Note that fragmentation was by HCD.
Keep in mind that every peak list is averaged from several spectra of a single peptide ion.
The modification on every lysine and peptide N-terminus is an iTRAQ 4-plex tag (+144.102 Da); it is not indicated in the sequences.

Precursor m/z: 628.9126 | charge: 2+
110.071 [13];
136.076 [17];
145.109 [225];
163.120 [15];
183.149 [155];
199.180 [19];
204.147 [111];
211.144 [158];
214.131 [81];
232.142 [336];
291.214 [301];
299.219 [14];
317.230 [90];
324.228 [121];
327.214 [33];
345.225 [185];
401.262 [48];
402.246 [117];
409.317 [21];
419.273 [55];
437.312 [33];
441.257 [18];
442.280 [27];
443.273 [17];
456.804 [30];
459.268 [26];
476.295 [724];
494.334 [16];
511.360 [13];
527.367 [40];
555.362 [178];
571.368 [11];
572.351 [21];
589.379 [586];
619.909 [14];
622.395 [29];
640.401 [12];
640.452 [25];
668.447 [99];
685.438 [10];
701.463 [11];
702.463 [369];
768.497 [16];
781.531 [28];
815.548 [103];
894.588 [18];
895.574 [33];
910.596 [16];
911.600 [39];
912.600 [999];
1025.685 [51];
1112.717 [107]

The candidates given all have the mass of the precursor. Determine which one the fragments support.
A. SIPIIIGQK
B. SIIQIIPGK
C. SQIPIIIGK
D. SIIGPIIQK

SIPIIIGQK, choice A. b and y ion matches: 15 for A, 6 for B, 3 for C and 7 for D.

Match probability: 99%
Ions assigned:
145.11,cleaved tag
183.15,internal-IP-CO
204.15,a1
211.14,internal-IP
232.14,b1
291.21,y1
317.23,a2
324.23,internal-IPI
327.21,b2-H2O
345.23,b2
401.26,y2-H2O
402.25,y2-NH3
419.27,y2
437.31,internal-IPII
442.28,b3
456.80,y7++
459.27,y3-NH3
476.30,y3
494.33,internal-PIIIG
527.37,a4
555.36,b4
571.37,y4-H2O
572.35,y4-NH3
589.38,y4
619.91,prec-H2O++
622.40,internal-PIIIGQ
640.45,a5
668.45,b5
685.44,y5-NH3
702.46,y5
781.53,b6
815.55,y6
895.57,y7-NH3
912.60,y7
1025.69,y8